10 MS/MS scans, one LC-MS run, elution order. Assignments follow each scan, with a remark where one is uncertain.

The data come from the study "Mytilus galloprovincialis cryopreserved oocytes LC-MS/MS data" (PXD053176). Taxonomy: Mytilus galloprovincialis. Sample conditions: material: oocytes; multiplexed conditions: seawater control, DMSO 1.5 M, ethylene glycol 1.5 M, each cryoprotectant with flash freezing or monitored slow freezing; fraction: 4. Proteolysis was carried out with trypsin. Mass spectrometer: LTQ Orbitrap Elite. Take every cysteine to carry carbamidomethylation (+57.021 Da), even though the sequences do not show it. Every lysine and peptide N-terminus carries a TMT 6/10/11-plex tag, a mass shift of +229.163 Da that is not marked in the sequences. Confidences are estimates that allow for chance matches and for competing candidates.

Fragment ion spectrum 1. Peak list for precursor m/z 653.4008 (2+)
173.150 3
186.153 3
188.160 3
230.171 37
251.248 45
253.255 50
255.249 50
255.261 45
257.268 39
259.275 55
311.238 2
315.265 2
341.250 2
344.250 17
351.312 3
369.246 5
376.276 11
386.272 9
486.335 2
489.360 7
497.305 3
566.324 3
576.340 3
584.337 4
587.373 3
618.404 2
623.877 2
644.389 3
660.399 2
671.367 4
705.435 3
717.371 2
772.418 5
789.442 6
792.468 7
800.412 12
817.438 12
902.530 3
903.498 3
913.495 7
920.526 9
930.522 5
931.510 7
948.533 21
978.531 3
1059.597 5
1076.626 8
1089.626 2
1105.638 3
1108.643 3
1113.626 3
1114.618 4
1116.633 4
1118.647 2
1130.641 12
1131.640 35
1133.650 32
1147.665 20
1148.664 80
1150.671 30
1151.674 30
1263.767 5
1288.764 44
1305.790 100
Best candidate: RQSSELK (prob. 90%)
Peak labels: 230.171 [whole tag], 376.276 [y1], 386.272 [b1], 486.335 [a2], 489.360 [y2], 497.305 [b2-17], 584.337 [b3-17], 618.404 [y3], 644.389 [precursor-18^2], 671.367 [b4-17], 705.435 [y4], 789.442 [a5], 792.468 [y5], 800.412 [b5-17], 817.438 [b5], 902.530 [a6], 903.498 [y6-17], 913.495 [b6-17], 920.526 [y6], 930.522 [b6], 1305.790 [precursor]

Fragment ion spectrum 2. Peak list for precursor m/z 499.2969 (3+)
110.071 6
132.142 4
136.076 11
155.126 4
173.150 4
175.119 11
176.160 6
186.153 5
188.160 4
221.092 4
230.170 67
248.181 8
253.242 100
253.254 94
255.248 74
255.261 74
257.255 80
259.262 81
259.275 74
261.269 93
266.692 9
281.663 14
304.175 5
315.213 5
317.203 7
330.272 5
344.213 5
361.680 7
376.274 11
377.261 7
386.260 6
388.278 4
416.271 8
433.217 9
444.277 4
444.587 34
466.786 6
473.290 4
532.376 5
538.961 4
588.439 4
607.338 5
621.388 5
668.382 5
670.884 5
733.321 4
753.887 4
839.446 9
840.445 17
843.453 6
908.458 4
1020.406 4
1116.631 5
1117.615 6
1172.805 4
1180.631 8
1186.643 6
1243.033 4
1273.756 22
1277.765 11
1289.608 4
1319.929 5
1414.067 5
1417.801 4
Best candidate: unidentified

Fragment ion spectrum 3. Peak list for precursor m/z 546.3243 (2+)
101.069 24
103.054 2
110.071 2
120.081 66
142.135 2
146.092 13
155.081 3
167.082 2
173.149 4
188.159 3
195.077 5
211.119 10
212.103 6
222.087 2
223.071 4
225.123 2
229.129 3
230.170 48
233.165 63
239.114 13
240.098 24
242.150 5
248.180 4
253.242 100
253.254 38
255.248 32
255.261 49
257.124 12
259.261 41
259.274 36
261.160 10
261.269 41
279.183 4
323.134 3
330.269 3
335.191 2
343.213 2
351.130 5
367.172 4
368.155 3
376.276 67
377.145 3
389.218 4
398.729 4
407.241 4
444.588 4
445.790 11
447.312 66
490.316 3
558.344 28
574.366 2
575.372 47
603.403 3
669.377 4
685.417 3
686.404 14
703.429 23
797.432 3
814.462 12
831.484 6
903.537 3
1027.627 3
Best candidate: no reliable match

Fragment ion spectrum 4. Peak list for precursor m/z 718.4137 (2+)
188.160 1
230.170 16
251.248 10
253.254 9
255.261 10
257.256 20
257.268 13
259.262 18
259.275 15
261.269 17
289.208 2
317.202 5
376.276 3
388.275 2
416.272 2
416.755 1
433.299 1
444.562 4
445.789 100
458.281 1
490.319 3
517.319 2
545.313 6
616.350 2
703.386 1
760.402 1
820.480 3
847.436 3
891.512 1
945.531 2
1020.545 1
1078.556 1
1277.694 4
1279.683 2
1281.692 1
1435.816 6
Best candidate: SVEASGSVNK (prob. 90%)
Peak labels: 230.170 [whole tag], 289.208 [a1], 317.202 [b1], 376.276 [y1], 388.275 [a2], 416.272 [b2], 490.319 [y2], 517.319 [a3], 545.313 [b3], 616.350 [b4], 703.386 [b5], 760.402 [b6], 820.480 [y6], 847.436 [b7], 891.512 [y7], 1020.545 [y8], 1435.816 [precursor]

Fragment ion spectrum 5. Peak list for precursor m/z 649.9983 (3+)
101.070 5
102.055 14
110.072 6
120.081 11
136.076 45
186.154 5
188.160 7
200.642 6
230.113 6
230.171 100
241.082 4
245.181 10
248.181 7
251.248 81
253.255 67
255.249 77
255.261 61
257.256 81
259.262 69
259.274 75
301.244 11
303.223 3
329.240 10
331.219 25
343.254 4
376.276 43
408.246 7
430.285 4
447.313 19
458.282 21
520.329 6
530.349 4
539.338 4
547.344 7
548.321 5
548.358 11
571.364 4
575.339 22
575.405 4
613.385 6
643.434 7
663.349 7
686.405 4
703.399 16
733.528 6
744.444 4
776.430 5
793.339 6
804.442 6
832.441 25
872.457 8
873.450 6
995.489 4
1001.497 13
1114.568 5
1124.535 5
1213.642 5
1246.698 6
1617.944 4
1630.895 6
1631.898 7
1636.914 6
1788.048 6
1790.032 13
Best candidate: TPFQEYEEM[Oxidation]TAK (prob. 99%)
Peak labels: 101.070 [immonium Q], 102.055 [immonium E], 120.081 [immonium F], 136.076 [immonium Y], 230.171 [whole tag], 303.223 [a1], 331.219 [b1], 376.276 [y1], 430.285 [y2-17], 447.313 [y2], 530.349 [y3-18], 547.344 [a3], 548.358 [y3], 575.339 [b3], 703.399 [b4], 804.442 [a5], 832.441 [b5]

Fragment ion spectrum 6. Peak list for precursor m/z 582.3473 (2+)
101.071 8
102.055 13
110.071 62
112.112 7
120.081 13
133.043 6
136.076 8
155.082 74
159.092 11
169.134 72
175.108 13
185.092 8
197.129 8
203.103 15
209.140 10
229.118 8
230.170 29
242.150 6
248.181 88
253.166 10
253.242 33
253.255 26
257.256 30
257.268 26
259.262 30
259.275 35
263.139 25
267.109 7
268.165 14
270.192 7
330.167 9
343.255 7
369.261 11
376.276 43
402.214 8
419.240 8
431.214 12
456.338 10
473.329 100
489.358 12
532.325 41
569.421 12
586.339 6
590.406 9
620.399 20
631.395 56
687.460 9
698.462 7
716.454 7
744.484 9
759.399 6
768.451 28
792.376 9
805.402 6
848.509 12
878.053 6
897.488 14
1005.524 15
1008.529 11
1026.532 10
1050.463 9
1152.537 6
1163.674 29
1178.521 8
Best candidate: unknown

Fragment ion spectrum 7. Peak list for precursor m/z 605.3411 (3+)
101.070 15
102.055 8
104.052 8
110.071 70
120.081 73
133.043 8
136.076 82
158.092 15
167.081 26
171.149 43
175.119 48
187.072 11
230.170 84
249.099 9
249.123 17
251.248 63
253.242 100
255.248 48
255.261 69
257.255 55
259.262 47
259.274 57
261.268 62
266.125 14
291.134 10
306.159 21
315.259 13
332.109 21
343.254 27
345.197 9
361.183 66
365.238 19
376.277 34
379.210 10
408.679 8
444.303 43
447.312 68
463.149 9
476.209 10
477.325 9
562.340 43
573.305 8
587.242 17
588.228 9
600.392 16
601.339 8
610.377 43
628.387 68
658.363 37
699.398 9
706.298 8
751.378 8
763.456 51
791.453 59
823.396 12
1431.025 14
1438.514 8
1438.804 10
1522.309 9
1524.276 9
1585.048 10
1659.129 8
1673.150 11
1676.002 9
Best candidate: unassigned

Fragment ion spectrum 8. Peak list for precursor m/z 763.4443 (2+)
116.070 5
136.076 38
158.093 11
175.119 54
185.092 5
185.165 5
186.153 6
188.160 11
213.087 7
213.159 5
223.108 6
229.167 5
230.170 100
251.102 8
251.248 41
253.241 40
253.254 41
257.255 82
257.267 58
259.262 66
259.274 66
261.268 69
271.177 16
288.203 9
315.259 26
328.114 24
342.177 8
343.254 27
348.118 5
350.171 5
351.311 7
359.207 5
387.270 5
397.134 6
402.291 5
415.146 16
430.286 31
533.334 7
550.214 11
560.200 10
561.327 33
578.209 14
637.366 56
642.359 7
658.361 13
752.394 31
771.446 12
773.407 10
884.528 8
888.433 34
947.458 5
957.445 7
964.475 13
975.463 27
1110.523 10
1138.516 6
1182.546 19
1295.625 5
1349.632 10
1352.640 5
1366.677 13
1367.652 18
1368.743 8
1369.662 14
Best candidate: EGIELLPSVPSR (prob. 85%); something else (prob. 15%)
Peak labels: 158.093 [y1-17], 175.119 [y1], 230.170 [whole tag], 342.177 [y3-17], 642.359 [y6], 658.361 [b4], 771.446 [b5], 884.528 [b6]
Likely also present: LSMPDDSYVLR (2+), giving 288.203 [y2], 387.270 [y3], 430.286 [b2], 561.327 [b3], 637.366 [y5], 752.394 [y6], 773.407 [b5], 888.433 [b6], 964.475 [y8], 975.463 [b7], 1182.546 [y10]

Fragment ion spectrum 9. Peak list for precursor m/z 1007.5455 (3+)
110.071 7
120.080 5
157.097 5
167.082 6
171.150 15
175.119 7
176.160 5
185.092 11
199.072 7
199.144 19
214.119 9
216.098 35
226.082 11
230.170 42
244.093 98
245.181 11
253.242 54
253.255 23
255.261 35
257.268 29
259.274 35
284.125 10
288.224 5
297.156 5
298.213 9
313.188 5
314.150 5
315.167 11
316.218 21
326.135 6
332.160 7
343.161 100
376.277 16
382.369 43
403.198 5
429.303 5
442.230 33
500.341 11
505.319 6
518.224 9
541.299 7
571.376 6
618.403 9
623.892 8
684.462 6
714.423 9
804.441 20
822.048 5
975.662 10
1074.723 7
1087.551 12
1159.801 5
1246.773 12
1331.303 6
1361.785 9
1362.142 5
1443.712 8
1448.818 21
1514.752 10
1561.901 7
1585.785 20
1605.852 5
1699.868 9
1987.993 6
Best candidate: unassigned

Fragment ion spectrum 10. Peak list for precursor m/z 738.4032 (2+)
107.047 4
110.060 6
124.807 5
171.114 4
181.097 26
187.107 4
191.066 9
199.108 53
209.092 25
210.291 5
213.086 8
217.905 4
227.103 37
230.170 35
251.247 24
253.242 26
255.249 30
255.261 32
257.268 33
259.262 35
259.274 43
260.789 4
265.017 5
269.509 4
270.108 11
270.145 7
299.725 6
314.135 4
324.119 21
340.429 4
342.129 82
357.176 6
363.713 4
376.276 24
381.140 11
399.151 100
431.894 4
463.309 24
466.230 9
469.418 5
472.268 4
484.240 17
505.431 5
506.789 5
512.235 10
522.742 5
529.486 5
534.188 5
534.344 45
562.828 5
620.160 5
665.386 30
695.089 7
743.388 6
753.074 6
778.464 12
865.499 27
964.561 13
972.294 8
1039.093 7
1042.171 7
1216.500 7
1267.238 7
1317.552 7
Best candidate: none found